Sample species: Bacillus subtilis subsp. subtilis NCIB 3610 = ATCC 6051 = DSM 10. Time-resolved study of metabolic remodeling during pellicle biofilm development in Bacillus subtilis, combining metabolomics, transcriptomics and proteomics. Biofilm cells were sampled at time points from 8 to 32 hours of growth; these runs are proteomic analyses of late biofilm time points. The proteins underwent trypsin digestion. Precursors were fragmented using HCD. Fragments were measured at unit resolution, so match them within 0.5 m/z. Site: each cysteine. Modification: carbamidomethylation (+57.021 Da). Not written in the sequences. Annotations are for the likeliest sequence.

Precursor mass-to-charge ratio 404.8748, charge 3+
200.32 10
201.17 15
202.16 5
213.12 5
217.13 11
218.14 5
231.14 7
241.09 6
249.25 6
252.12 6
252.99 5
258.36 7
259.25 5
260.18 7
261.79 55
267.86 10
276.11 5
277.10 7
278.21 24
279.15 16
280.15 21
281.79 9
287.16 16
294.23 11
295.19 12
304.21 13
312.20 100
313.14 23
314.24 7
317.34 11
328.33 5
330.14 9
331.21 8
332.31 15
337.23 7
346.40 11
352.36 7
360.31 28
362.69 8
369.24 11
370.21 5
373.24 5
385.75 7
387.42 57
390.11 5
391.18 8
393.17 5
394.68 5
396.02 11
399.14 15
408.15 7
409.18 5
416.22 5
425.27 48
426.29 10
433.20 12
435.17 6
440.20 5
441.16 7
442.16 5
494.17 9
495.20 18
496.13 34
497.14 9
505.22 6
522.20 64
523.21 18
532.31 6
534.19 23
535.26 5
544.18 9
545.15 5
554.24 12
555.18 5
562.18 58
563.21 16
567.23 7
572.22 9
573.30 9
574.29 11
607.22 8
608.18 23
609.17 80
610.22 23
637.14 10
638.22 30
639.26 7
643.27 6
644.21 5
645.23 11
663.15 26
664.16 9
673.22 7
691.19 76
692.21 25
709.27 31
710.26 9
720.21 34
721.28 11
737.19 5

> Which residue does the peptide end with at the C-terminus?
Arginine, R.

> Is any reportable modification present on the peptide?
No modifications to list.

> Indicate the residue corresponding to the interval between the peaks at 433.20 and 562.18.
Here the gap is 128.98, a match for glutamate (E) with its residue mass of 129.04.

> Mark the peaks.
y2 +HR (312.20), y3 +I (425.27), y4 +P (522.20), y4(2+) (261.79), b3 +FRE (433.20), b3(2+) (217.13), b4 +E (562.18), b4(2+) (281.79), b5 +E (691.19), y3-NH3 (408.15), b4-H2O (544.18), a2 (276.11), y3 isotope (426.29), y4 isotope (523.21), b4 isotope (563.21), b5 isotope (692.21)

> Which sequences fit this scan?
FREEEPIHR - secure

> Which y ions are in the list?
y2, y3 and y4.